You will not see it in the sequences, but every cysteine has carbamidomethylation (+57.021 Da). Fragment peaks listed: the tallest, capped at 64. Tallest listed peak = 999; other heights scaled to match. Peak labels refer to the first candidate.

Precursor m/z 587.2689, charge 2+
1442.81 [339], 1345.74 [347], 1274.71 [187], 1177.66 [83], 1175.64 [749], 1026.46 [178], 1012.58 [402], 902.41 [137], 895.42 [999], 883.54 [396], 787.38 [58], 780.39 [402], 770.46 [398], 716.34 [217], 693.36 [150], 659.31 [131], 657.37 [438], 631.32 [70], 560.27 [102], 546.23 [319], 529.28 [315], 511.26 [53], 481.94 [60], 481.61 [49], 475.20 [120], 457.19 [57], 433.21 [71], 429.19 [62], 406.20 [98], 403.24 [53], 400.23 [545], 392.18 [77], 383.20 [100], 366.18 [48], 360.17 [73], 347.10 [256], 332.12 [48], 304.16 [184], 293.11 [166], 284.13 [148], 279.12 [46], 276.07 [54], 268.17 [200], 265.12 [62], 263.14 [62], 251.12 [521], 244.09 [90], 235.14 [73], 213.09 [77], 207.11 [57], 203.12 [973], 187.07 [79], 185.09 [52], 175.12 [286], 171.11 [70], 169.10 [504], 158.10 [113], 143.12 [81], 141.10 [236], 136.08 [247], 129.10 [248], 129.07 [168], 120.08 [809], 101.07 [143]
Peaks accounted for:
ion	m/z
immonium F	120.08
y1	175.12
a2	251.12
b2	279.12
y2	304.16
y3	433.21
y5	693.36
y6	780.39
y7	895.42
y8	1026.46
Plausible peptides:
  FMDSFIEER (0.99)
PTMs: none
Chemical formula: C52H76N12O17S
Calculated monoisotopic mass: 1172.5172 Da
Precursor mass error: +5.1 ppm
Matched intensity: 26%
Bond coverage: 7 of 8
Another precursor seems to contribute: KACDALGADPAVYELLKEPQR/4 at m/z 586.81, with b3 360.17, y3 400.23, b4 475.20, y4 529.28, y5 657.37, b7 716.34, y6 770.46, b8 787.38, y7 883.54, b9 902.41, y8 1012.58, y9 1175.64, y10 1274.71, y12 1442.81

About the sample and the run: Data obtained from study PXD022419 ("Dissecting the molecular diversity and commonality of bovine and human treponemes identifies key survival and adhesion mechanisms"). Recorded for this sample: material: cell pellet. Peptides were generated by digestion with trypsin. For these measurements the instrument was Q Exactive.